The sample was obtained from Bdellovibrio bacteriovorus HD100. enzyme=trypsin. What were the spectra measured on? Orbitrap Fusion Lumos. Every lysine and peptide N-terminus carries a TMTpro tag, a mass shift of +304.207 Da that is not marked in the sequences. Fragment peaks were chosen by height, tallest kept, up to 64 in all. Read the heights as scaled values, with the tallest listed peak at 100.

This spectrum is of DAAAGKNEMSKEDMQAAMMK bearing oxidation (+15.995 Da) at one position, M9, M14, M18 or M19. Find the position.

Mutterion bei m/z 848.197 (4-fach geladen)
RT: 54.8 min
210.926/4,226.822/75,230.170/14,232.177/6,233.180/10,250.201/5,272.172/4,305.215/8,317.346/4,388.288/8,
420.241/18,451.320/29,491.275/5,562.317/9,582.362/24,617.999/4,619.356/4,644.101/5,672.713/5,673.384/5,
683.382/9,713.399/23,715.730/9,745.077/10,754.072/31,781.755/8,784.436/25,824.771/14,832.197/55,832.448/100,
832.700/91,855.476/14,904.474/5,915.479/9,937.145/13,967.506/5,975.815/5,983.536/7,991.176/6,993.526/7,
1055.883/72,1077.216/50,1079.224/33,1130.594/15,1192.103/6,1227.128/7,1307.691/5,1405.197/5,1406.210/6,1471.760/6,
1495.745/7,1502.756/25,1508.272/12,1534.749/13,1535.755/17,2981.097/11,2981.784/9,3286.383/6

ion(s): y3 at 713.399, y4 at 784.436 and y5 at 855.476 | fits: M14 | does not fit: M18. Compatible with b12+++ at 715.730, b13+++ at 754.072 and b13++ at 1130.594: M14. Not compatible: M9. Localization to M14 is in line with y2 at 582.362, y3 at 713.399 and y4 at 784.436; localization to M19 is not. It is on M14, making the peptide DAAAGKNEMSKEDM(+15.99)QAAMMK.

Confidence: fairly confident
Not ruled out: DAAAGKNEM(+15.99)SKEDMQAAMMK [doubtful]
Labelled peaks for the leading candidate: p-CH4SO++++ iso1 = 832.448, p-CH4SO++++ iso2 = 832.700, p-CH4SO++++ = 832.197, b13+++ = 754.072, y1 = 451.320, y4 = 784.436, y2 = 582.362, y3 = 713.399, b1 = 420.241, b13++ = 1130.594, y5 = 855.476, b8++ = 683.382, b3 = 562.317, b12+++ = 715.730, cleaved tag = 305.215, y6 = 983.536, y17-NH3++ = 1406.210, b11+++ = 672.713, b2 = 491.275